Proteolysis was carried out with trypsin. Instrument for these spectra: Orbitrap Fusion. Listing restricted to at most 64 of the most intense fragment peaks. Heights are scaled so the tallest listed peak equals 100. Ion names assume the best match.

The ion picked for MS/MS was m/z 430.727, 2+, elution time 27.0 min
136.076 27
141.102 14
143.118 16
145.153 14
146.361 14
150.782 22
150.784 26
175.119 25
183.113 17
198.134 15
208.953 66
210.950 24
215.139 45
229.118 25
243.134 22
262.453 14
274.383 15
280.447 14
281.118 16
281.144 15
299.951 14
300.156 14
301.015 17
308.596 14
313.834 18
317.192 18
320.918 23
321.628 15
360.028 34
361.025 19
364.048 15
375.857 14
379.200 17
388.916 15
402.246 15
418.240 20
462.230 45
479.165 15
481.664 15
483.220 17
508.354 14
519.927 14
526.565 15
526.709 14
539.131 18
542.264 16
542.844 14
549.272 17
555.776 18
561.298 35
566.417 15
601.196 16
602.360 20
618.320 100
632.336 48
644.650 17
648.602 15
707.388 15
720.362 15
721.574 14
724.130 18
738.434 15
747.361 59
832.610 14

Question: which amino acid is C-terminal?
Arginine, written R.

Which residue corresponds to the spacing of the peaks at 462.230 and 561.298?
Observed 99.068, residue mass 99.068, matched to valine (V).

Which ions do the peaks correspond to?
y1 175.119; y4 462.230; y5 561.298; y6 632.336; y7 747.361; b2 229.118; b3 300.156

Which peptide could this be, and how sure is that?
LDAVEASR
Confidence: very high, 99%
Close rivals: none

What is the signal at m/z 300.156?
m/z 300.156 is due to b3, that is, the first 3 residues (LDA), charge 1+.

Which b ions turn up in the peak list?
b2 and b3.

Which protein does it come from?
Uncharacterized protein (CHLRE_16g656950v5, A0A2K3CT91), residues 1640 to 1647.

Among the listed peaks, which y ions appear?
y1, y4, y5, y6 and y7.